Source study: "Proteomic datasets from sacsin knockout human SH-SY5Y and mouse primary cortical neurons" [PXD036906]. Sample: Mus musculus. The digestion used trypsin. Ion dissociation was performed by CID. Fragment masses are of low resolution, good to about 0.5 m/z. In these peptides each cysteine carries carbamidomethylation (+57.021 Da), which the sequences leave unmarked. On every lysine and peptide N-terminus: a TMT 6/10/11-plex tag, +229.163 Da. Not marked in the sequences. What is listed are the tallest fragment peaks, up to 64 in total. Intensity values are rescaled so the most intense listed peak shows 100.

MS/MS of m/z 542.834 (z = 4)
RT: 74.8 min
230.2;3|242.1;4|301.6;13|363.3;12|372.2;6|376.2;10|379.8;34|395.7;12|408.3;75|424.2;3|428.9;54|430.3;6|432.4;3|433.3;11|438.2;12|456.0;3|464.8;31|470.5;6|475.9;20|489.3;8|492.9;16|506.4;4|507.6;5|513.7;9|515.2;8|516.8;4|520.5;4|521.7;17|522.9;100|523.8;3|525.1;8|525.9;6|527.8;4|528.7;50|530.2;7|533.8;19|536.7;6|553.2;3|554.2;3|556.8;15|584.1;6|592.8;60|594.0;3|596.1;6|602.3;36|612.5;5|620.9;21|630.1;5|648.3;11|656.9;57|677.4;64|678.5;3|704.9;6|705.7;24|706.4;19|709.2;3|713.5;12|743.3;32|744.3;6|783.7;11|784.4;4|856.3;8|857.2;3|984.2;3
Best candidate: ISLSILQQQLGRPEK (almost certain)
Monoisotopic mass: 2167.3094 Da; Cleavages seen: 11 of 14; From protein: General transcription factor IIIC, polypeptide 3 (Gtf3c3, Q3TMP1); Protein positions: 490-504; Observed mass: 2167.307 Da; Order not shown by the fragments: I1-S2, L3-S4, P13-E14
Marked peaks: 408.3 is y5(2+) | 677.4 is b10(2+) | 592.8 is y8(2+) | 656.9 is y9(2+) | 428.9 is b6(2+) | 528.7 is y7(2+) | 602.3 is y3 | 379.8 is y4(2+) | 743.3 is b5 | 464.8 is y6(2+) | 620.9 is b9(2+) | 706.4 is b11(2+) | 492.9 is b7(2+) | 556.8 is b8(2+) | 395.7 is y8(3+) | 713.5 is y10(2+) | 376.2 is y1 | 513.7 is y11(3+) | 430.3 is b2 | 744.3 is b5+i